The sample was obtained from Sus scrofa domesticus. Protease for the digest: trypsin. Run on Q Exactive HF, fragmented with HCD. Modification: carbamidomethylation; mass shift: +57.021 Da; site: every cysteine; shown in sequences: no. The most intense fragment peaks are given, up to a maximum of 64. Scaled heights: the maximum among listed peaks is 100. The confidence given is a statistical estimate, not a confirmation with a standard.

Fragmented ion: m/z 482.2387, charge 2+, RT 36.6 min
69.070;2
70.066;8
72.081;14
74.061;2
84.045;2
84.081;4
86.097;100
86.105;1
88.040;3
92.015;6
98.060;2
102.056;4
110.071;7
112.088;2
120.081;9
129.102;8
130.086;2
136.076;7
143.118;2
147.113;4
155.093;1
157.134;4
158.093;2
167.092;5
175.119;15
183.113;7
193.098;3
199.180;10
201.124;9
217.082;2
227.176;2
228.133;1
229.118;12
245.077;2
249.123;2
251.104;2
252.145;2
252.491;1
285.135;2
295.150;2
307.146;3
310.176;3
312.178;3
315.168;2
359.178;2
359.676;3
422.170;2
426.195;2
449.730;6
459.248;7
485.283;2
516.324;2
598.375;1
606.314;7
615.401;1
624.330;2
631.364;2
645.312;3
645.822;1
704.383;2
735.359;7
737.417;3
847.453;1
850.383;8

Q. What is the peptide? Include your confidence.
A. LDEFFHR
Probability: 99%
Competing matches: nothing close

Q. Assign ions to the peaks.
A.
ion	m/z
imm E-18	84.045
imm L/I	86.097
imm D	88.040
imm E	102.056
imm H	110.071
imm R-17	112.088
imm F	120.081
y1-17	158.093
y1	175.119
a2	201.124
int. DE-28	217.082
b2	229.118
int. DE	245.077
int. FH	285.135
y2-17	295.150
y2	312.178
y5-18^2+	359.178
y3	459.248
y4	606.314
y5	735.359
y6	850.383